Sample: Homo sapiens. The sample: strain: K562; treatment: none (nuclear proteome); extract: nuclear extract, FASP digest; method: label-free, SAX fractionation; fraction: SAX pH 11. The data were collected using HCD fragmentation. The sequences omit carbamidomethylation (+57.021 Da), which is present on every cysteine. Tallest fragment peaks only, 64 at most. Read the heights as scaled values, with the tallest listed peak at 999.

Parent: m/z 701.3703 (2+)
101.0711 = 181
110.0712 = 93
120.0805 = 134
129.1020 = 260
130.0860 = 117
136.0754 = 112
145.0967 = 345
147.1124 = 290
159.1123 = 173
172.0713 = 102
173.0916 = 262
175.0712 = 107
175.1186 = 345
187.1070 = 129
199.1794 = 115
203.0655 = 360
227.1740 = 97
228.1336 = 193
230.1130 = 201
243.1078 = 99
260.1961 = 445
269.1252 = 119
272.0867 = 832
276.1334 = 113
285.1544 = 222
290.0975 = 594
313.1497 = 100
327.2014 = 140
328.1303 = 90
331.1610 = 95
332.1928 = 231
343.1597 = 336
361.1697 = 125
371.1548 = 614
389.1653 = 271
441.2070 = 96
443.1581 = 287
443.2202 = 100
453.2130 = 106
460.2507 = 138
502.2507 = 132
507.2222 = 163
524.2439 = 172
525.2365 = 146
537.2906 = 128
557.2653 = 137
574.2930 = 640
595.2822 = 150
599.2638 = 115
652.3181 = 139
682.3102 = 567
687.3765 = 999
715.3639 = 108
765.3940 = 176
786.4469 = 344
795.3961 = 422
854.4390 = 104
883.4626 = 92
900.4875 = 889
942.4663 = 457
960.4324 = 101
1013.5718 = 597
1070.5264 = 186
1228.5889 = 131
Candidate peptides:
1) SDSVLNVINQNAK, 0.99
Modifications: none
Molecular formula: C58H100N18O22
Error: +0.1 ppm
Order not shown by the fragments: S1-D2, N11-A12
Fragment matches:
101.0711: Q immonium
129.1020: y1-H2O
130.0860: y1-NH3
147.1124: y1
159.1123: int. SV-CO
175.0712: a2
187.1070: int. SV
203.0655: b2
228.1336: int. LN
243.1078: int. NQ
272.0867: b3-H2O
290.0975: b3
327.2014: int. VLN
332.1928: y3
361.1697: a4
371.1548: b4-H2O
389.1653: b4
443.2202: y4-NH3
460.2507: y4
502.2507: b5
557.2653: y5-NH3
574.2930: y5
599.2638: b6-NH3
687.3765: y6
715.3639: b7
786.4469: y7
883.4626: y8-NH3
900.4875: y8
1013.5718: y9